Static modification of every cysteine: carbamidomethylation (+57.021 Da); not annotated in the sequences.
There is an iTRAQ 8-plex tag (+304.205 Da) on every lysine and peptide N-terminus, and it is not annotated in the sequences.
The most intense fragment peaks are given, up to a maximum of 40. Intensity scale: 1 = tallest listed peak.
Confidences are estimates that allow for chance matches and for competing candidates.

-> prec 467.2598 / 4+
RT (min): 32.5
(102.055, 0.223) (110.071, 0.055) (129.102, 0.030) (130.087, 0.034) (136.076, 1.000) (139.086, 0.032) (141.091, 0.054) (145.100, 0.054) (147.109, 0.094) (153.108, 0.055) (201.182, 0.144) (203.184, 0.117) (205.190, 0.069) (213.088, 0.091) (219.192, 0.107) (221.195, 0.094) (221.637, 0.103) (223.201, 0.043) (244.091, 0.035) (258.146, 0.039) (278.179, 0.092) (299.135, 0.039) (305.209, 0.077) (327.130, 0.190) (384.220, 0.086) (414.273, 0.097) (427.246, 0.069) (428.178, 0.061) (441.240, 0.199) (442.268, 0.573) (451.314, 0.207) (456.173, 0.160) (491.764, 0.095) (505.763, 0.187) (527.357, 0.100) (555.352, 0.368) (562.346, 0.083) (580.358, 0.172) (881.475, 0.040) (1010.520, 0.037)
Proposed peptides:
1) HLPDNEYIEK (99%)
Mods: only the fixed ones; Theoretical neutral mass: 1865.0144 Da; Intensity explained: 77%; Bonds covered: 7 of 9; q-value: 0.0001
Ions assigned: 136.076 -> immonium Y, 442.268 -> b1, 555.352 -> b2, 102.055 -> immonium E, 451.314 -> y1, 441.240 -> b5²⁺, 327.130 -> int PDN, 505.763 -> b6²⁺, 580.358 -> y2, 456.173 -> int PDNE, 221.637 -> b1²⁺, 527.357 -> a2, 414.273 -> a1, 278.179 -> b2²⁺, 213.088 -> int PD, 384.220 -> b4²⁺, 562.346 -> y2-H2O, 305.209 -> tag ion, 110.071 -> immonium H, 881.475 -> b5, 1010.520 -> b6, 244.091 -> int NE

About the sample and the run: The sample under study is from Capra hircus. Conditions of this sample: strain: Anhui white goat; material: ovary; itraq mix: prepubertal and pubertal ovaries. The proteins had been digested by trypsin. Tandem mass spectra were obtained on Q Exactive HF.